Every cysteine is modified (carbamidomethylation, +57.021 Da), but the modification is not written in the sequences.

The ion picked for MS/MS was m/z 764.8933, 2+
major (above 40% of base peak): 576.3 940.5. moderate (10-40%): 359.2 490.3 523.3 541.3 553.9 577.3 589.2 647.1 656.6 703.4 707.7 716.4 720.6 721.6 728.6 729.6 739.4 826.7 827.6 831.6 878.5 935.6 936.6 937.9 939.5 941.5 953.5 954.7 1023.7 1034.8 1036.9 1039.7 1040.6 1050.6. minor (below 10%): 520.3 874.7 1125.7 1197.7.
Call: AFLSAVNSYPQFGK 99%
Molecular formula: C72H105N17O20
Precursor mass error: -0.1 ppm
Intensity explained: 50%
Cleavages seen: 8 of 13
Assigned peaks: 576.3 -> y5, 739.4 -> y6, 940.5 -> y8, 1039.7 -> y9, 520.3 -> y9²⁺, 1197.7 -> y11, 729.6 -> y13²⁺, 490.3 -> b5, 589.2 -> b6, 703.4 -> b7, 953.5 -> b9, 1050.6 -> b10, 720.6 -> y13-H2O²⁺, 577.3 -> y5 iso1, 941.5 -> y8 iso1, 1040.6 -> y9 iso1

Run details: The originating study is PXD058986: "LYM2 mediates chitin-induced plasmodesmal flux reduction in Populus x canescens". The analysed material came from Populus tremula x Populus alba. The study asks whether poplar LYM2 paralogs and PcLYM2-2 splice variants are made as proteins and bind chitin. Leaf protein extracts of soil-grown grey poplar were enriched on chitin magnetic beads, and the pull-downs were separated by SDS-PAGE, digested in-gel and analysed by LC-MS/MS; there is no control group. Recorded for this sample: strain: INRA 717-1B4; material: leaf; extract: chitin bead affinity pull-down, SDS-PAGE gel slice in-gel tryptic digest. Enzymatic digestion was performed using trypsin. Instrument for these spectra: LTQ Orbitrap Velos. Low-resolution MS/MS; allow 0.5 m/z on fragment masses.